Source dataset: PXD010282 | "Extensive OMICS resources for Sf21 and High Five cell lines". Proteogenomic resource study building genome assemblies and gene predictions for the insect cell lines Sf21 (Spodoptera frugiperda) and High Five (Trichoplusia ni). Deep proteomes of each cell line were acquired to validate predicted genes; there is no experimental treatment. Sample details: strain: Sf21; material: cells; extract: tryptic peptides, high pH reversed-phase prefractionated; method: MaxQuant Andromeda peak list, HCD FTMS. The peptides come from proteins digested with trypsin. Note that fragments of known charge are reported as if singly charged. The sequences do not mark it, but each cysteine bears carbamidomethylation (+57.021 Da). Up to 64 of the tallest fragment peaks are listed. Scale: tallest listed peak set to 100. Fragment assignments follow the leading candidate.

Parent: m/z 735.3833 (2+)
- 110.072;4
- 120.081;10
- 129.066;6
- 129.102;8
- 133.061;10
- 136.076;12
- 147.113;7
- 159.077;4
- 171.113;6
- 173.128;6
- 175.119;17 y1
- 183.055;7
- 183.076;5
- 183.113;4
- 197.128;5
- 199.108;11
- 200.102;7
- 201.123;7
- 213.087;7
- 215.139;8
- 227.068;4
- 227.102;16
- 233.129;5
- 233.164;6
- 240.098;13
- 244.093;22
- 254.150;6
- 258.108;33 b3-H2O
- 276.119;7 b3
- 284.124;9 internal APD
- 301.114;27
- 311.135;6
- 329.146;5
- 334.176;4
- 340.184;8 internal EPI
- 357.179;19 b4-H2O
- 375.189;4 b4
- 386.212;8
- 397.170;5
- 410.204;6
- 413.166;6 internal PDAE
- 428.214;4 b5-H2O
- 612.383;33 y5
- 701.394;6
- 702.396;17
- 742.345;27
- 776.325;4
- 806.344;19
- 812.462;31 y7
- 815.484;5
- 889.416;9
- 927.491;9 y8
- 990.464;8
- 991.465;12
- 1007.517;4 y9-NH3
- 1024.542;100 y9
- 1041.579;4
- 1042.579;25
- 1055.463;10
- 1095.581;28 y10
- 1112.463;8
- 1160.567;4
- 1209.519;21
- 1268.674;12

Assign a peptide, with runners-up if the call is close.
  SSTVAPDAEPILNR [0.99]

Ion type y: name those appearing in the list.
y1, y5, y7, y8, y9 and y10.

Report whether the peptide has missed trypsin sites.
No, none.

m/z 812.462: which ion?
mz=812.462; ion=y7; description=the last 7 residues (AEPILNR), charge 1+